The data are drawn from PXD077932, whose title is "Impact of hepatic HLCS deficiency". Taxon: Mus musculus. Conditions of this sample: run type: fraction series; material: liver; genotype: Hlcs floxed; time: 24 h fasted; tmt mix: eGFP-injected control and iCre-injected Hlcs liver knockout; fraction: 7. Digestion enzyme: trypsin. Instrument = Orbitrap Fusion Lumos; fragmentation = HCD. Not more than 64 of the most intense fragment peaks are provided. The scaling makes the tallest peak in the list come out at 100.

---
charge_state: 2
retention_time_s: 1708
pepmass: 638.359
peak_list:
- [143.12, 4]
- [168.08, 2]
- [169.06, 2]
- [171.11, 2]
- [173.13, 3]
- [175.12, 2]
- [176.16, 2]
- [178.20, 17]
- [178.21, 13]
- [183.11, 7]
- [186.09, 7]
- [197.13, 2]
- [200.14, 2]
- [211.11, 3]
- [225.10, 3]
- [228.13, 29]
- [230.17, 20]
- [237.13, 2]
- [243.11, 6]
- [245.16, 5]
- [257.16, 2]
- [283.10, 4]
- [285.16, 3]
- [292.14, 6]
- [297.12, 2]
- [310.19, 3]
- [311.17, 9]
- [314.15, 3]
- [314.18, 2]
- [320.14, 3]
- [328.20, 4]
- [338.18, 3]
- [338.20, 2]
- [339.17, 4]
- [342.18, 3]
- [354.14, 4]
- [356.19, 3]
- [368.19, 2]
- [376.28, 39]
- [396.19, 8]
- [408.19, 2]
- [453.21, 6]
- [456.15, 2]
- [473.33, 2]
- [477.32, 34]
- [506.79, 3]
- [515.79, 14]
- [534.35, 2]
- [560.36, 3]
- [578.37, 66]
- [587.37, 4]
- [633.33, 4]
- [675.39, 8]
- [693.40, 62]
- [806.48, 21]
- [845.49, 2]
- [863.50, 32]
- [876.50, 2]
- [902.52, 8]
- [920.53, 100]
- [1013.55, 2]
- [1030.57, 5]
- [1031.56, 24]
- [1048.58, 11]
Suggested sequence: GAVQGGLDTTK[+229.1629]
Estimated probability: 99%
Theoretical neutral mass: 1274.7033 Da; Bond coverage: 8 of 10; Measured neutral mass: 1274.703 Da; Order taken from the database: G1-V3
Explained peaks:
* 143.12 = internal AV-CO
* 171.11 = internal AV
* 186.09 = internal QG
* 200.14 = a3
* 228.13 = b3
* 230.17 = tag ion
* 243.11 = internal QGG
* 285.16 = internal VQG
* 328.20 = a4
* 338.18 = b4-H2O
* 339.17 = b4-NH3
* 342.18 = internal VQGG
* 356.19 = b4
* 376.28 = y1
* 396.19 = b5-NH3
* 453.21 = b6-NH3
* 477.32 = y2
* 515.79 = y8-H2O²⁺
* 560.36 = y3-H2O
* 578.37 = y3
* 675.39 = y4-H2O
* 693.40 = y4
* 806.48 = y5
* 845.49 = y6-H2O
* 863.50 = y6
* 902.52 = y7-H2O
* 920.53 = y7
* 1030.57 = y8-H2O
* 1031.56 = y8-NH3
* 1048.58 = y8